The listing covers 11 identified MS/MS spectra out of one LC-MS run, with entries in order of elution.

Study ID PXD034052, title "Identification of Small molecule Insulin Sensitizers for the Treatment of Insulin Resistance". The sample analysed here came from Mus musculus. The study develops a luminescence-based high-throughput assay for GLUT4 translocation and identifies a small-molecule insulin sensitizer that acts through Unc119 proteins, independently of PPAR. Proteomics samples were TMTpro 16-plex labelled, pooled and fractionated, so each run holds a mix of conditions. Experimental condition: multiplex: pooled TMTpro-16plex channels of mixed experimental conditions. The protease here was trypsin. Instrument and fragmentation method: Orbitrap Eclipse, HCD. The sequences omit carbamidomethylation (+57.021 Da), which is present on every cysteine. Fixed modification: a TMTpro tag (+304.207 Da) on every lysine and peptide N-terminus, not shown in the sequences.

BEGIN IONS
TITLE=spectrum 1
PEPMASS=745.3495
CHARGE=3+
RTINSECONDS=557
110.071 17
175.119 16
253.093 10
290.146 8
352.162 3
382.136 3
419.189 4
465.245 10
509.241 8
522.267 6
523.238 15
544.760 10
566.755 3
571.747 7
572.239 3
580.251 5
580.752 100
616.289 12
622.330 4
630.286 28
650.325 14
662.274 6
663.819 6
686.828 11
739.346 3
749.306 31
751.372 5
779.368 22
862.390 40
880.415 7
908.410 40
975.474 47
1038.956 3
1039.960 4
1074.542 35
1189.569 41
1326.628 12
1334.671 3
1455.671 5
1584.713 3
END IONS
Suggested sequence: CGQEEHDVLLSNEEDR - almost certain, 99%
Explained intensity: 92% | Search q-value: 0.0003 | Observed mass: 2233.027 Da
Fragment annotation: [(580.752, "b_7++"), (975.474, "y_8+"), (1189.569, "y_10+"), (862.390, "y_7+"), (908.410, "b_5+"), (1074.542, "y_9+"), (749.306, "y_6+"), (630.286, "b_8++"), (779.368, "b_4+"), (110.071, "immonium H"), (175.119, "y_1+"), (523.238, "b_6++"), (650.325, "b_3+"), (1326.628, "y_11+"), (686.828, "b_9++"), (253.093, "HD internal"), (465.245, "b_1+"), (290.146, "y_2+"), (571.747, "b_7-H2O++"), (880.415, "a_5+"), (662.274, "y_5+"), (663.819, "y_11++"), (522.267, "b_2+"), (1455.671, "y_12+"), (751.372, "a_4+"), (419.189, "y_3+"), (622.330, "a_3+"), (572.239, "b_7-NH3++"), (382.136, "EHD internal"), (1584.713, "y_13+"), (352.162, "HDV internal"), (739.346, "precursor-H2O+++")]

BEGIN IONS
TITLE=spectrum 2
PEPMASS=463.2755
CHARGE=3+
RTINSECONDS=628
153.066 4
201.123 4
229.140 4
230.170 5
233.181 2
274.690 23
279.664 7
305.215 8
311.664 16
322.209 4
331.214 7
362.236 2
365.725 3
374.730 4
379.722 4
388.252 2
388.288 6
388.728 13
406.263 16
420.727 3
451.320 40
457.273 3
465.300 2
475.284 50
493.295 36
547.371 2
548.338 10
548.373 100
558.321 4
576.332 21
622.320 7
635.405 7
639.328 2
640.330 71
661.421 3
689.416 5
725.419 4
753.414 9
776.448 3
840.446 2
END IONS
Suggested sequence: TSM(+15.99)LSPK - almost certain, 99%
Explained intensity: 79% | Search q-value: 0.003 | Observed mass: 1386.805 Da
Fragment annotation: [(548.373, "y_2+"), (640.330, "b_3+"), (475.284, "b_2-H2O+"), (451.320, "y_1+"), (493.295, "b_2+"), (274.690, "y_2++"), (576.332, "b_3-CH4SO+"), (406.263, "b_1+"), (753.414, "b_4+"), (305.215, "cleaved tag"), (622.320, "b_3-H2O+"), (635.405, "y_3+"), (689.416, "b_4-CH4SO+"), (725.419, "a_4+"), (201.123, "LS internal"), (776.448, "b_5-CH4SO+"), (457.273, "precursor-H2O+++"), (465.300, "a_2+"), (840.446, "b_5+")]

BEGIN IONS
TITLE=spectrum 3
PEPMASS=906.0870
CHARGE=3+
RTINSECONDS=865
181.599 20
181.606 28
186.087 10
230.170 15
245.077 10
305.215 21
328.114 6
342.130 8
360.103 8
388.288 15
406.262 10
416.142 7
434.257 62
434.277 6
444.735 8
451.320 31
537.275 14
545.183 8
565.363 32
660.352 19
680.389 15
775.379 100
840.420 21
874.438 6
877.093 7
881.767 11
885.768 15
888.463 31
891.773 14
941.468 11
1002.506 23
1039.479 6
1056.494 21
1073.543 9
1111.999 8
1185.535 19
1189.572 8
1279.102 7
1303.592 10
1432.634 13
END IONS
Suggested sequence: EPEDINADDEVEDTCDNK - almost certain, 99%
Explained intensity: 71% | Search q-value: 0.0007 | Observed mass: 2715.239 Da
Fragment annotation: [(775.379, "b_4+"), (434.257, "b_1+"), (565.363, "y_2+"), (451.320, "y_1+"), (888.463, "b_5+"), (1002.506, "b_6+"), (305.215, "cleaved tag"), (840.420, "y_4+"), (1056.494, "y_6+"), (660.352, "b_3+"), (1185.535, "y_7+"), (680.389, "y_3+"), (1432.634, "b_10+"), (941.468, "y_5+"), (245.077, "ED internal"), (1303.592, "b_9+"), (186.087, "NA internal"), (406.262, "a_1+"), (1073.543, "b_7+"), (342.130, "PED internal"), (360.103, "DDE internal"), (416.142, "NADD internal")]

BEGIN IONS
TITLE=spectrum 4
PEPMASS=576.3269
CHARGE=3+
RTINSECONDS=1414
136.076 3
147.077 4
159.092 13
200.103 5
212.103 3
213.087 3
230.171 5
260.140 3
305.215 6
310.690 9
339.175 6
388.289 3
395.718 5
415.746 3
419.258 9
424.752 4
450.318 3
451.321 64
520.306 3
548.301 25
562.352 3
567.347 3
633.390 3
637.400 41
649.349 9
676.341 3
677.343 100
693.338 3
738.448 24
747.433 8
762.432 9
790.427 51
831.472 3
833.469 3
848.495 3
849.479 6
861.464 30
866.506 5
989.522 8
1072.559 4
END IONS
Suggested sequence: NEELAQTWK - almost certain, 99%
Explained intensity: 86% | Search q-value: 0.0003 | Observed mass: 1725.959 Da
Fragment annotation: [(677.343, "b_3+"), (451.321, "y_1+"), (790.427, "b_4+"), (637.400, "y_2+"), (861.464, "b_5+"), (548.301, "b_2+"), (738.448, "y_3+"), (159.092, "immonium W"), (762.432, "a_4+"), (649.349, "a_3+"), (419.258, "b_1+"), (310.690, "y_2-NH3++"), (989.522, "b_6+"), (849.479, "y_4-NH3+"), (305.215, "cleaved tag"), (200.103, "AQ internal"), (866.506, "y_4+"), (1072.559, "b_7-H2O+"), (424.752, "y_4-H2O++"), (833.469, "a_5+"), (520.306, "a_2+"), (848.495, "y_4-H2O+")]

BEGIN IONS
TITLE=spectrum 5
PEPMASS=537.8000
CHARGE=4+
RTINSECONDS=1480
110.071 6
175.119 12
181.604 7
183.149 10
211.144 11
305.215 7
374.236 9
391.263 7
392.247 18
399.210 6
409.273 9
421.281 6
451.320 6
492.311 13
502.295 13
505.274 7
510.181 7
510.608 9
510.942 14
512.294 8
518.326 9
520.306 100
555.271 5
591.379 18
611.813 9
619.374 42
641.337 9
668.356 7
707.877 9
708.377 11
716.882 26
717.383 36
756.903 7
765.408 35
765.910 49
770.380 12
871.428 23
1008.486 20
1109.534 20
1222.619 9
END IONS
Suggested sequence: SQVPPLLTHTEELSHR - almost certain, 99%
Explained intensity: 89% | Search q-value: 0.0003 | Observed mass: 2147.171 Da
Fragment annotation: [(520.306, "b_2+"), (765.910, "y_13++ isotope"), (619.374, "b_3+"), (717.383, "y_12++ isotope"), (765.408, "y_13++"), (716.882, "y_12++"), (871.428, "y_7+"), (1109.534, "y_9+"), (1008.486, "y_8+"), (392.247, "b_1+"), (591.379, "a_3+"), (510.942, "y_13+++ isotope"), (502.295, "b_2-H2O+"), (492.311, "a_2+"), (175.119, "y_1+"), (770.380, "y_6+"), (211.144, "PL internal"), (708.377, "y_12-H2O++ isotope"), (183.149, "PL-CO internal"), (510.608, "y_13+++"), (641.337, "y_5+"), (1222.619, "y_10+"), (611.813, "y_10++"), (707.877, "y_12-H2O++"), (512.294, "y_4+"), (668.356, "y_11++"), (305.215, "cleaved tag"), (399.210, "y_3+"), (421.281, "PPLL internal"), (110.071, "immonium H"), (555.271, "y_9++")]

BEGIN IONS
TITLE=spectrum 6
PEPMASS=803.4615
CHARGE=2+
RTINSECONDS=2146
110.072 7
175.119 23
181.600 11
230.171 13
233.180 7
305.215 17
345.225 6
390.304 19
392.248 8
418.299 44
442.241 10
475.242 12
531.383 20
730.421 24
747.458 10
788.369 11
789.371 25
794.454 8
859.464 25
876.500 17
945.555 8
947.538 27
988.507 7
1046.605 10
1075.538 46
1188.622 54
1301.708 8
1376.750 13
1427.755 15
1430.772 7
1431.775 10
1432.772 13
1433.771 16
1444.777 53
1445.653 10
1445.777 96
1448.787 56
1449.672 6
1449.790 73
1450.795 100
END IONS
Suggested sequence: LISEEAVTNGLR - almost certain, 99%
Explained intensity: 39% | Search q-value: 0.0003 | Observed mass: 1604.908 Da
Fragment annotation: [(1188.622, "y_11+"), (1075.538, "y_10+"), (418.299, "b_1+"), (947.538, "b_6+"), (859.464, "y_8+"), (730.421, "y_7+"), (175.119, "y_1+"), (531.383, "b_2+"), (390.304, "a_1+"), (876.500, "b_5+"), (305.215, "cleaved tag"), (747.458, "b_4+"), (442.241, "y_4-NH3+"), (1046.605, "b_7+"), (794.454, "precursor-H2O++"), (988.507, "y_9+"), (345.225, "y_3+")]

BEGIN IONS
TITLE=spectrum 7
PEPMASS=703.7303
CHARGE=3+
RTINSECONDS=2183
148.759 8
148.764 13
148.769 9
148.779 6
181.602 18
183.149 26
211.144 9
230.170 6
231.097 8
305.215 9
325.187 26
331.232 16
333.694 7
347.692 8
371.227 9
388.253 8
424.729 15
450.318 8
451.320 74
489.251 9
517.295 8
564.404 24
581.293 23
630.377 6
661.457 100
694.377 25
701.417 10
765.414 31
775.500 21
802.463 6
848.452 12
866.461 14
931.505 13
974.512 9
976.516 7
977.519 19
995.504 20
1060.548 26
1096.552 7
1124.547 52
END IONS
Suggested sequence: M(+15.99)EIATEEPLNPIK - almost certain, 99%
Explained intensity: 79% | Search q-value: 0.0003 | Observed mass: 2108.169 Da
Fragment annotation: [(661.457, "y_3+"), (451.320, "y_1+"), (1124.547, "b_7+"), (765.414, "b_4+"), (1060.548, "b_7-CH4SO+"), (183.149, "PL-CO internal"), (325.187, "PLN internal"), (694.377, "b_3+"), (564.404, "y_2+"), (581.293, "b_2+"), (775.500, "y_4+"), (995.504, "b_6+"), (331.232, "y_3++"), (866.461, "b_5+"), (931.505, "b_6-CH4SO+"), (848.452, "b_5-H2O+"), (701.417, "b_4-CH4SO+"), (211.144, "PL internal"), (305.215, "cleaved tag"), (388.253, "y_4++"), (231.097, "TE internal"), (517.295, "b_2-CH4SO+"), (1096.552, "a_7+"), (802.463, "b_5-CH4SO+"), (630.377, "b_3-CH4SO+")]

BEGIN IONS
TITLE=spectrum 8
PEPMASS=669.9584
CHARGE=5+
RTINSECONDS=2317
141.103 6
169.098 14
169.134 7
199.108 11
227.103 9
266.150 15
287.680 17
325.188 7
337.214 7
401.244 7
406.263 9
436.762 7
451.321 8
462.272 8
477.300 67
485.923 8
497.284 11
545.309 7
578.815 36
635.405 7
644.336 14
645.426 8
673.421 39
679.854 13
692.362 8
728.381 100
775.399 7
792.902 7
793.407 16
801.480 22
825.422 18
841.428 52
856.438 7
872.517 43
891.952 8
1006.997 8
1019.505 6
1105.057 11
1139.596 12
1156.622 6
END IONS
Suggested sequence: TAPVQAPPAPVTETPEPAMPSGVYRPPGAR - almost certain, 99%
Explained intensity: 84% | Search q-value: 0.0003 | Observed mass: 3344.756 Da
Fragment annotation: [(728.381, "y_14++"), (477.300, "b_2+"), (841.428, "y_16++"), (872.517, "b_6+"), (673.421, "b_4+"), (578.815, "y_11++"), (801.480, "b_5+"), (825.422, "y_24+++"), (266.150, "APP internal"), (169.098, "AP internal"), (644.336, "y_12++"), (679.854, "y_13++"), (1139.596, "y_11-NH3+"), (497.284, "y_5+"), (199.108, "TP internal"), (1105.057, "y_21++"), (227.103, "PE internal"), (406.263, "b_1+"), (645.426, "a_4+"), (485.923, "y_14+++"), (891.952, "y_17++"), (1006.997, "y_19++"), (462.272, "PPAPV internal"), (792.902, "y_15++"), (325.188, "PVQ internal"), (1156.622, "y_11+"), (141.103, "AP-CO internal")]

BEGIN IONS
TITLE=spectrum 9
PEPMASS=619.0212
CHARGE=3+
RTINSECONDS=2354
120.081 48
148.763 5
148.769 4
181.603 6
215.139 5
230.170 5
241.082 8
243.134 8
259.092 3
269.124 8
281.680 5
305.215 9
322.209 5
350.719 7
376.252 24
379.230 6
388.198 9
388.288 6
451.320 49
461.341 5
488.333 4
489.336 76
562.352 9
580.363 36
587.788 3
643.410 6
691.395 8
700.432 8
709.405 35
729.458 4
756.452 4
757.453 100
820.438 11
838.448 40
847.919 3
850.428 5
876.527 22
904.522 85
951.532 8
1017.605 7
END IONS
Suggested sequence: ALPGGGFIEEEK - almost certain, 99%
Explained intensity: 90% | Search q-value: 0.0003 | Observed mass: 1854.042 Da
Fragment annotation: [(757.453, "b_6+"), (904.522, "b_7+"), (489.336, "b_2+"), (451.320, "y_1+"), (120.081, "immonium F"), (838.448, "y_4+"), (580.363, "y_2+"), (709.405, "y_3+"), (376.252, "b_1+"), (876.527, "a_7+"), (820.438, "y_4-H2O+"), (305.215, "cleaved tag"), (562.352, "y_2-H2O+"), (241.082, "EE-H2O internal"), (951.532, "y_5+"), (700.432, "b_5+"), (691.395, "y_3-H2O+"), (269.124, "PGGG internal"), (243.134, "IE internal"), (1017.605, "b_8+"), (643.410, "b_4+"), (461.341, "a_2+"), (215.139, "IE-CO internal"), (281.680, "y_2-H2O++"), (729.458, "a_6+"), (259.092, "EE internal")]

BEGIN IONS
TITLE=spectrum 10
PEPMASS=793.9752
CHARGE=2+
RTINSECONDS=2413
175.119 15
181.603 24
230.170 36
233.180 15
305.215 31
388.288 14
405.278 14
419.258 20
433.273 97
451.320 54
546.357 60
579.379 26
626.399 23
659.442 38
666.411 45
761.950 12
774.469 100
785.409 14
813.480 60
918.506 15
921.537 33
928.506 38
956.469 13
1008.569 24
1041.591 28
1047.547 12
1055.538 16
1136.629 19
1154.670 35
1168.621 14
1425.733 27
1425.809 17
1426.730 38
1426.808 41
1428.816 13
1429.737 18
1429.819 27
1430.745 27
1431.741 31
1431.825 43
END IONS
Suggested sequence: QLLDFSQK - almost certain, 99%
Explained intensity: 57% | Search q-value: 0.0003 | Observed mass: 1585.936 Da
Fragment annotation: [(774.469, "b_4+"), (433.273, "b_1+"), (813.480, "y_4+"), (546.357, "b_2+"), (451.320, "y_1+"), (666.411, "y_3+"), (659.442, "b_3+"), (928.506, "y_5+"), (1154.670, "y_7+"), (921.537, "b_5+"), (305.215, "cleaved tag"), (1041.591, "y_6+"), (579.379, "y_2+"), (1008.569, "b_6+"), (1136.629, "b_7+"), (405.278, "a_1+")]

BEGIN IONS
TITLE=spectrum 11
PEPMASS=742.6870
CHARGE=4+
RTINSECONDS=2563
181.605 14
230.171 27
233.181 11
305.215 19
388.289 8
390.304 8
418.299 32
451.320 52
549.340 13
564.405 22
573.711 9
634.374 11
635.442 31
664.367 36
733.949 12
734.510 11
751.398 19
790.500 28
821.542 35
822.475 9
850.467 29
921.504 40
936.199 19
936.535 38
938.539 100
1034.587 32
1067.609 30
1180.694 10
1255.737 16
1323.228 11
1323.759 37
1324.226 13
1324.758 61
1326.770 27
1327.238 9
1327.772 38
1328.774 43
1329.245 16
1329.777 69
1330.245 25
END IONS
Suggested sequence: SLEVEEEEQRIVKPLEK - highly likely, 85%
Explained intensity: 11% | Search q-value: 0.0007 | Observed mass: 2966.719 Da
Fragment annotation: [(451.320, "y_1+"), (790.500, "y_4+"), (305.215, "cleaved tag"), (634.374, "b_3+"), (573.711, "y_9+++")]